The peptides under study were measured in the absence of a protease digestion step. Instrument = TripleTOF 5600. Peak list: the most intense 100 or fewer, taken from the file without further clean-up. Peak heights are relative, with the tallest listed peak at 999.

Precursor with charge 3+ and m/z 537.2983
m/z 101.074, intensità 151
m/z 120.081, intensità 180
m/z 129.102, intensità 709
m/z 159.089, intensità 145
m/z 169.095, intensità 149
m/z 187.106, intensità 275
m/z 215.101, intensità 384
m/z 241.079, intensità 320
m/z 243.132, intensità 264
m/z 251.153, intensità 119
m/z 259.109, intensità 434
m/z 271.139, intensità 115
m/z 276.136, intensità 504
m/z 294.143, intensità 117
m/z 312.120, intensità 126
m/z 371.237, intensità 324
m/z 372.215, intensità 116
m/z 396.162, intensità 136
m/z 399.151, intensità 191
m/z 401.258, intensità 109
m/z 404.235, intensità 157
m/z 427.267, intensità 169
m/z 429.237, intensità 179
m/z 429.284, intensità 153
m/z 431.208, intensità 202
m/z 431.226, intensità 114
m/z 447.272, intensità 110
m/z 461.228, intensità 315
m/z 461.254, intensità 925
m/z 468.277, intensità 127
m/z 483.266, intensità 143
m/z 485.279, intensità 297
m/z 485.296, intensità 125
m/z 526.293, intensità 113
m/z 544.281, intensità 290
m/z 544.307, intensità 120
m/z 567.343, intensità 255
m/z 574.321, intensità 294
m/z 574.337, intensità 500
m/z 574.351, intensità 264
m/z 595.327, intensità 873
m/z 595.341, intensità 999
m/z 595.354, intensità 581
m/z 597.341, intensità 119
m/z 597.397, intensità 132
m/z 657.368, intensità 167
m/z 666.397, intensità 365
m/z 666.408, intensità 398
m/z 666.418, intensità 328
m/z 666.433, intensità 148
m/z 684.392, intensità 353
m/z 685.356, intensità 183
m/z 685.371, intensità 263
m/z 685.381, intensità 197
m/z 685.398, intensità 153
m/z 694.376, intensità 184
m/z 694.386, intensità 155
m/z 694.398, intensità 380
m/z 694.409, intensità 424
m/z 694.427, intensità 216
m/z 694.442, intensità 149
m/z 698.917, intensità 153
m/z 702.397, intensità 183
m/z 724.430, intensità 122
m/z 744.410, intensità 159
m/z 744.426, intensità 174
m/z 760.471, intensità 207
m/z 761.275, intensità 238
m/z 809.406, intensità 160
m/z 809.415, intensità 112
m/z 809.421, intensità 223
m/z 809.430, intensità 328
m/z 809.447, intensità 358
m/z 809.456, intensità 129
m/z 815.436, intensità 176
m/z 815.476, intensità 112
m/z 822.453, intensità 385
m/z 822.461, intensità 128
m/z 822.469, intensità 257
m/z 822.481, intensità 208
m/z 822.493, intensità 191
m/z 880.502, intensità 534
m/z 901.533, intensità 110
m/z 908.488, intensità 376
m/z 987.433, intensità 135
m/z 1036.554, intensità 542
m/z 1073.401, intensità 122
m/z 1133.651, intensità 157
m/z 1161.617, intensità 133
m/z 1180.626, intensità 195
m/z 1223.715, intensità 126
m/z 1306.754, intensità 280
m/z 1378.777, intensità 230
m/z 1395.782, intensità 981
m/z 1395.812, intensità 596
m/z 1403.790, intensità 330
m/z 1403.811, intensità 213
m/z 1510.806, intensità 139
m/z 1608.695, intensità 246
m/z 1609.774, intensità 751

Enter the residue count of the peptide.
It has 16 residues.

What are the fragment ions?
276.136 y2 +WA; 404.235 y3 +K; 461.254 y4 +G; 574.337 y5 +L; 702.397 y6 +Q; 1395.782 y14; 1510.806 y15 +D; 215.101 b2 +VD; 809.430 b9; 908.488 b10 +V; 1036.554 b11 +Q; 685.371 y6-NH3; 1378.777 y14-NH3; 294.143 b3-H2O; 595.327 b13-NH3^2; 187.106 a2; 880.502 a10; 271.139 internal GGGV; 427.267 internal QLGK; 159.089 W immonium

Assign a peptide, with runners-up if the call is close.
VDPRIGGGGVQLGKWA (99%)

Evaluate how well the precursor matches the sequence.
Computed m/z 537.2985, giving -0.3 ppm error.

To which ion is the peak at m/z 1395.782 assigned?
Ion y14 is the peak at m/z 1395.782: the last 14 residues (PRIGGGGVQLGKWA), charge 1+.

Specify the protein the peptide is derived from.
Desmocollin-2 (DSC2, Q02487), residues 681 to 696.

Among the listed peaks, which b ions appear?
b2, b9, b10 and b11.